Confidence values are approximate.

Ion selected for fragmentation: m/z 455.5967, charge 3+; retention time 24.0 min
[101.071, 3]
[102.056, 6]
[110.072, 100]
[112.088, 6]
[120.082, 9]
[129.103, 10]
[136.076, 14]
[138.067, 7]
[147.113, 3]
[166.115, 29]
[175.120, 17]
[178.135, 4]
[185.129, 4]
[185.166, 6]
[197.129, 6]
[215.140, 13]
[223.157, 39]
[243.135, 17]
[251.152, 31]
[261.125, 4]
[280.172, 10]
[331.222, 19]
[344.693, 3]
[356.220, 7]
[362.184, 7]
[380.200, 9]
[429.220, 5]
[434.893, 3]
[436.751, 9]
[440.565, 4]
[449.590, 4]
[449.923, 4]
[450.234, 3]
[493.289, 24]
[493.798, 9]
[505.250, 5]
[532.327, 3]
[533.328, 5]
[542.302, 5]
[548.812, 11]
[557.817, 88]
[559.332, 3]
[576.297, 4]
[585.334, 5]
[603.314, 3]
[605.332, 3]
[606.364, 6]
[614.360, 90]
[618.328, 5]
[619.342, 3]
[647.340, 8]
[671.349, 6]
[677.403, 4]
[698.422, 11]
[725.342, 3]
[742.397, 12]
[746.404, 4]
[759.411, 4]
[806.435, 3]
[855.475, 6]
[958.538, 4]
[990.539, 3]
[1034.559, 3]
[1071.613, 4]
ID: HLEIIAEIDRR - 99%
Chemical formula: C59H101N19O18
Error: +8.1 ppm
Bond coverage: 9 of 10
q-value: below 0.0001
Neutral mass: 1363.768 Da
Peak identities: 110.07 [immonium H], 614.36 [y10++], 557.82 [y9++], 223.16 [a2], 251.15 [b2], 166.12 [y2++], 493.29 [y8++], 331.22 [y2], 243.14 [int. LE], 175.12 [y1], 215.14 [int. LE-CO], 742.40 [y6-NH3], 548.81 [y9-H2O++], 280.17 [y4++], 380.20 [b3], 436.75 [y7++], 362.18 [b3-H2O], 356.22 [int. LEI], 855.48 [y7-NH3], 102.06 [immonium E], 606.36 [b5], 671.35 [y5-NH3], 112.09 [immonium R-NH3], 429.22 [y3-NH3], 542.30 [y4-NH3], 759.41 [y6], 185.13 [int. IA], 449.92 [prec-NH3+++], 677.40 [b6], 449.59 [prec-H2O+++], 344.69 [y5++], 559.33 [y4], 806.44 [b7], 1034.56 [b9]

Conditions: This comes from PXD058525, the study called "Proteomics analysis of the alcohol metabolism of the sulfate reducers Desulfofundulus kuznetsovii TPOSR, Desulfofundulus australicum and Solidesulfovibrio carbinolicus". Label-free proteomics of sulfate-reducing bacteria grown on different alcohols as electron donors, with lactate as a non-alcohol control, to identify the alcohol dehydrogenases and aldehyde oxidoreductases used. Desulfofundulus kuznetsovii TPOSR was grown on methanol, ethanol, propanediols, butanol, pentanol and heptanol, with and without cobalt and vitamin B12. Desulfofundulus australicum and Solidesulfovibrio carbinolicus were grown on methanol, ethanol and lactate, in biological triplicates. Conditions of this sample: material: cells; genotype: wild type; treatment: electron donor: methanol; dose: 20 mM; medium: sulfate basal medium with cobalt and vitamin B12; time: mid-exponential phase. The digestion used trypsin. How were the spectra acquired? On Orbitrap Exploris 480, using HCD.